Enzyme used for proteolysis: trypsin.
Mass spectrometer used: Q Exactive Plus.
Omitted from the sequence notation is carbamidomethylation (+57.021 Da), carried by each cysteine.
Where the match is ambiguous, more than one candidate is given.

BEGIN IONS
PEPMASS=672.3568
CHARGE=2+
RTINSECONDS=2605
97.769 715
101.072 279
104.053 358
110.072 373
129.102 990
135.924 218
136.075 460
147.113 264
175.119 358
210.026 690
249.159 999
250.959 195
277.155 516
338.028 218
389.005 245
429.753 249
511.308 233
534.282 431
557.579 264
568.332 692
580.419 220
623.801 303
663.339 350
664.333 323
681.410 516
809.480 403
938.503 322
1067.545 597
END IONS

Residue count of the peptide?
Residue count: 11.

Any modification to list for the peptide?
No, there is none to report.

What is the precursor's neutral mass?
Taking the proton mass 1.00728 off the m/z and then multiplying by 2 gives 1342.699 Da.

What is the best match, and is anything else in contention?
* YLEEQIGAHRK - almost certain

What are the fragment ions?
147.113 [y1+ +K] | 511.308 [y4+ +AHR] | 568.332 [y5+ +G] | 681.410 [y6+ +I] | 809.480 [y7+ +Q] | 938.503 [y8+ +E] | 1067.545 [y9+ +E] | 534.282 [y9++] | 277.155 [b2+ +YL] | 129.102 [y1-H2O+] | 249.159 [a2+] | 663.339 [p-H2O++] | 101.072 [Imm-Q] | 110.072 [Imm-H] | 136.075 [Imm-Y]

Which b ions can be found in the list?
b2.

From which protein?
Histone-lysine N-methyltransferase 2C (Kmt2c, Q8BRH4), residues 3190 to 3200.